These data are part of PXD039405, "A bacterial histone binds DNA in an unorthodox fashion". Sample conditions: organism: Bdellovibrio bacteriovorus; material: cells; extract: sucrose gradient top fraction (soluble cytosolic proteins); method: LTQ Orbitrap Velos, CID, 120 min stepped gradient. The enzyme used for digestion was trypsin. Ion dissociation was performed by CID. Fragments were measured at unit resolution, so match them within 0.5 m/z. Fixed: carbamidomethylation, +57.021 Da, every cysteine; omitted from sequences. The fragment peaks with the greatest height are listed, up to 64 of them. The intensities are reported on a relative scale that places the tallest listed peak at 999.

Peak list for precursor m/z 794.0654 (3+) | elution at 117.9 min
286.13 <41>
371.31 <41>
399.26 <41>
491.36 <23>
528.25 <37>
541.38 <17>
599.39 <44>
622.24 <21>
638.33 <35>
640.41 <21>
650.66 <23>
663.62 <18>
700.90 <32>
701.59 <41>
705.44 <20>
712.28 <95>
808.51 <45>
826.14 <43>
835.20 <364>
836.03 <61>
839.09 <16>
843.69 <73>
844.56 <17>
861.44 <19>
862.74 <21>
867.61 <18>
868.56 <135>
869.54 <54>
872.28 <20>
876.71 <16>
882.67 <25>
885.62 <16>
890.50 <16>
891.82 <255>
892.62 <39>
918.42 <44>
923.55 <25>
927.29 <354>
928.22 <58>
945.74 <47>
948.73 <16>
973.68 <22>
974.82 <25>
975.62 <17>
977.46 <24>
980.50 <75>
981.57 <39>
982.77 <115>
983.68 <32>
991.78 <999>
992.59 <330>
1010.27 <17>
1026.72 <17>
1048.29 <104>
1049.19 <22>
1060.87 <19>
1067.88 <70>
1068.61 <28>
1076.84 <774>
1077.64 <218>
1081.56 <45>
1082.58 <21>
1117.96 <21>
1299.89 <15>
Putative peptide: DIGIEAIRPNGYTGDIGFETNK
Match confidence: firm, 99%
PTMs: none
Intensity explained: 73%
Bonds covered: 14 of 21
Protein: Methionine aminopeptidase (map, Q6MNC1)
Protein positions: 133-154
Order not fixed by the main ion series: D1-I2, P9-Y12, E19-K22
Assigned peaks:
286.13 <41> "b3"
371.31 <41> "a4"
399.26 <41> "b4"
491.36 <23> "y4"
528.25 <37> "b5"
541.38 <17> "?"
599.39 <44> "b6"
622.24 <21> "?"
638.33 <35> "y5"
640.41 <21> "?"
650.66 <23> "?"
663.62 <18> "?"
700.90 <32> "b13^2"
701.59 <41> "?"
705.44 <20> "?"
712.28 <95> "y20-H2O^3 or b7"
808.51 <45> "y7"
826.14 <43> "?"
835.20 <364> "y15^2"
836.03 <61> "?"
839.09 <16> "?"
843.69 <73> "b16^2"
844.56 <17> "?"
861.44 <19> "?"
862.74 <21> "?"
867.61 <18> "?"
868.56 <135> "b8"
869.54 <54> "b8+i"
872.28 <20> "?"
876.71 <16> "?"
882.67 <25> "?"
885.62 <16> "?"
890.50 <16> "?"
891.82 <255> "y16^2"
892.62 <39> "?"
918.42 <44> "?"
923.55 <25> "y8"
927.29 <354> "y17^2"
928.22 <58> "?"
945.74 <47> "b18^2"
948.73 <16> "?"
973.68 <22> "?"
974.82 <25> "?"
975.62 <17> "?"
977.46 <24> "?"
980.50 <75> "y9"
981.57 <39> "y9+i"
982.77 <115> "y18-H2O^2"
983.68 <32> "?"
991.78 <999> "y18^2"
992.59 <330> "?"
1010.27 <17> "?"
1026.72 <17> "?"
1048.29 <104> "y19^2"
1049.19 <22> "?"
1060.87 <19> "?"
1067.88 <70> "?"
1068.61 <28> "?"
1076.84 <774> "y20^2"
1077.64 <218> "?"
1081.56 <45> "y10"
1082.58 <21> "y10+i"
1117.96 <21> "?"
1299.89 <15> "?"